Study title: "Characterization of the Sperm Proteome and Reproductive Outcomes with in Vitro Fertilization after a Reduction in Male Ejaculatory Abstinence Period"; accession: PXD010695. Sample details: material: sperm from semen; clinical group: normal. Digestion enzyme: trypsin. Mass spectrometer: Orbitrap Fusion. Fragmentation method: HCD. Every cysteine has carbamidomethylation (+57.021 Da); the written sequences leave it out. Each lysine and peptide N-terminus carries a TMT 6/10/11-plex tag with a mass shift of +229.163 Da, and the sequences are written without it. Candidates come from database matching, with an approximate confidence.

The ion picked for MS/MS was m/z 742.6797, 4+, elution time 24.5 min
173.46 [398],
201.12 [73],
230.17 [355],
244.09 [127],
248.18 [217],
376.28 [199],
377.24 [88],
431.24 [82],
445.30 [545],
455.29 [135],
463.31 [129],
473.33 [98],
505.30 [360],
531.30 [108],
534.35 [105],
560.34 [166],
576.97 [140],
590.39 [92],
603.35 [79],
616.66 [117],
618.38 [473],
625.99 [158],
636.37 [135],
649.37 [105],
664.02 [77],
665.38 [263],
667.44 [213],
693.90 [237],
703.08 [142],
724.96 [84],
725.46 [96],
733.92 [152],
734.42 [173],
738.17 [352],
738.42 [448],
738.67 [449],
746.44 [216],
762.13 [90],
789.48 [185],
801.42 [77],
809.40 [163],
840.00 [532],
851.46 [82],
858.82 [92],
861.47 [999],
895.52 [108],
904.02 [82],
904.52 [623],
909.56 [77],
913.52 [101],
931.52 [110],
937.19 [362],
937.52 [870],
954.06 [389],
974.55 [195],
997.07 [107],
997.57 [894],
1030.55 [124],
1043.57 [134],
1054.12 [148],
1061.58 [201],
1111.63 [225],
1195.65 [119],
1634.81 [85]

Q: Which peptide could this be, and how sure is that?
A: FQIQDISVETEDNKEKK (confidence 99%)

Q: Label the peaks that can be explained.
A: 861.47 b5; 997.57 y11++; 904.52 y9++; 445.30 y5+++; 840.00 y8++; 618.38 b3; 738.67 prec-NH3++++ 13C; 738.42 prec-NH3++++; 954.06 y10++; 505.30 b2; 230.17 intact tag; 738.17 prec-H2O++++; 665.38 y11+++; 1111.63 y13++; 746.44 b4; 667.44 y5++; 1061.58 b7; 376.28 y1; 974.55 b6; 789.48 y7++; 560.34 y8+++; 1054.12 y12++; 703.08 y12+++; 636.37 y10+++; 1043.57 b7-H2O; 244.09 int(QD); 895.52 y9-H2O++; 725.46 y6++ 13C; 590.39 a3; 377.24 b1; 1634.81 b12; 724.96 y6++; 603.35 y9+++; 201.12 int(IS)

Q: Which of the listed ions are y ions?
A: y1, y5, y6, y7, y8, y9, y10, y11, y12 and y13.

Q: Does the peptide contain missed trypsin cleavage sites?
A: Cleavage did not occur after K14 and K16; the total is 2.